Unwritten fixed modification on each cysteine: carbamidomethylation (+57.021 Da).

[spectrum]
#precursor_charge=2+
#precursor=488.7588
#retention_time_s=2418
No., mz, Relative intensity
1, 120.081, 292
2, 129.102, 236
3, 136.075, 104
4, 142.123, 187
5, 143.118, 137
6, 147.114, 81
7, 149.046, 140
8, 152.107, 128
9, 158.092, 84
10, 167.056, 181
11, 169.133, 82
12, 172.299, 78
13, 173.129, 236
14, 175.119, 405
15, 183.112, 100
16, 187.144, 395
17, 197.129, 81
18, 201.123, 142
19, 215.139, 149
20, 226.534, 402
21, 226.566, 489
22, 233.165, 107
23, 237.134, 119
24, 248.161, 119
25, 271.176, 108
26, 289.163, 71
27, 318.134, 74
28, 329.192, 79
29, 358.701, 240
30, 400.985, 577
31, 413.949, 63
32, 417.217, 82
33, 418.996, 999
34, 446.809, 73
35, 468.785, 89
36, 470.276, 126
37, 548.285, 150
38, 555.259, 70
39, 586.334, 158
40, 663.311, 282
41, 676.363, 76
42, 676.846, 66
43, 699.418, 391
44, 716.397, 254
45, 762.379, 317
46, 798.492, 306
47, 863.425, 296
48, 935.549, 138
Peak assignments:
y1-H2O: 129.10
y1: 147.11
a2: 187.14
b2-H2O: 197.13
b2: 215.14
y2: 248.16
y3-NH3: 417.22
y4: 548.29
y5: 663.31
y6: 762.38
y7: 863.43
Peptide call: LTVDNWTK
Confidence: 0.99
PTMs: none; Elemental formula: C44H69N11O14; Theoretical neutral mass: 975.5025 Da; Error: +0.5 ppm; Matched intensity: 23%; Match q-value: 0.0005; Protein: beta-glucosidase (FOMPIDRAFT_100966, S8DXL7); Residues: 493-500; Neutral mass: 975.503 Da; Order not shown by the fragments: N5-W6
Looks chimeric with: LSETVHVLVGTPGR [z=3] - y1 175.12, b2 201.12, y3 329.19, y6 586.33, y7 699.42, y9 935.55

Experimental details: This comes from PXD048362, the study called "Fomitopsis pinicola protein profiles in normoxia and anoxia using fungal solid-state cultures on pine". The origin of the sample is Fomitopsis pinicola. The proteins were cleaved with trypsin. Instrument for these spectra: Orbitrap Exploris 480.